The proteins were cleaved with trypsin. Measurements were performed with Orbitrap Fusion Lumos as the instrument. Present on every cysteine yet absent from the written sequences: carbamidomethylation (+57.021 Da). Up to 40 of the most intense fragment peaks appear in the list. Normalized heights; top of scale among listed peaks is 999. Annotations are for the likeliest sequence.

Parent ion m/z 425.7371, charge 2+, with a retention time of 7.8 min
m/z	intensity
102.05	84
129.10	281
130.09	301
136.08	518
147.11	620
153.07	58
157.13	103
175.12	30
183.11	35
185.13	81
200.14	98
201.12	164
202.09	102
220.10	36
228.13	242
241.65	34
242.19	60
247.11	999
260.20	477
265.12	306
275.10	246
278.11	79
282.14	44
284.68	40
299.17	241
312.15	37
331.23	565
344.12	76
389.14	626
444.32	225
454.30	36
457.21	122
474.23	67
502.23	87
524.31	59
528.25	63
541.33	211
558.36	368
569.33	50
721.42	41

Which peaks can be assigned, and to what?
a1	102.05
y1-H2O	129.10
y1-NH3	130.09
imm Y	136.08
y1	147.11
int(LA-CO)	157.13
int(LA)	185.13
int(NL-CO)	200.14
int(NL)	228.13
y2-H2O	242.19
y2	260.20
a2	265.12
b2-H2O	275.10
int(YN)	278.11
int(NLA)	299.17
y3	331.23
b3-H2O	389.14
y4	444.32
b4-H2O	502.23
y5-NH3	541.33
y5	558.36
y6	721.42

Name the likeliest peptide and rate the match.
EYNLALK
ID confidence: 99%

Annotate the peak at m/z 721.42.
Peak m/z 721.42 -> y6: the last 6 residues (YNLALK), charge 1+.

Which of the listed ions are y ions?
y1, y2, y3, y4, y5 and y6.

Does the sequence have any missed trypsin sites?
No site was missed.

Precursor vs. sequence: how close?
The deviation from the calculated m/z of 425.7371 is 0.0 ppm.